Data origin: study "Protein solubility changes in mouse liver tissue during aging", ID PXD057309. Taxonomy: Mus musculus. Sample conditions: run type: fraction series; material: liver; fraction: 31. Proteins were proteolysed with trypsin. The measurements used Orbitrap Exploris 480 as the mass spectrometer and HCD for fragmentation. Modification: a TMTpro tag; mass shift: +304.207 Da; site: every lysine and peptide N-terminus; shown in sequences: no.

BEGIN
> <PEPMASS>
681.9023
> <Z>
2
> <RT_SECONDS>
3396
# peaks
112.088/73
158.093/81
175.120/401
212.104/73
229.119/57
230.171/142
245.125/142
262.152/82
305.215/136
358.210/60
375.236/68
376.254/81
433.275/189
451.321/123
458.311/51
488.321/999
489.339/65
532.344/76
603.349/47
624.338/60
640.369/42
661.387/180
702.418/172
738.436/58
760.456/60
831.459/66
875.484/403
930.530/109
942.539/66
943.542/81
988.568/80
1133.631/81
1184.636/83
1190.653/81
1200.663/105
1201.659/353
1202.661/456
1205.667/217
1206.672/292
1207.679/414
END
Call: QVEVDLLSR (secure)
Mods: only the fixed ones
Formula: C53[13C]7H104N14[15N]2O19
Protein match: Ceramide synthase 2 (Cers2, Q924Z4)
Peak labels: 488.321 y4 | 875.484 b5 | 175.120 y1 | 433.275 b1 | 661.387 b3 | 702.418 y6 | 245.125 y2-17 | 305.215 cleaved tag | 930.530 y8 | 262.152 y2 | 158.093 y1-17 | 988.568 b6 | 532.344 b2 | 112.088 R-17 immonium | 375.236 y3 | 831.459 y7 | 358.210 y3-17 | 760.456 b4 | 229.119 internal VE | 603.349 y5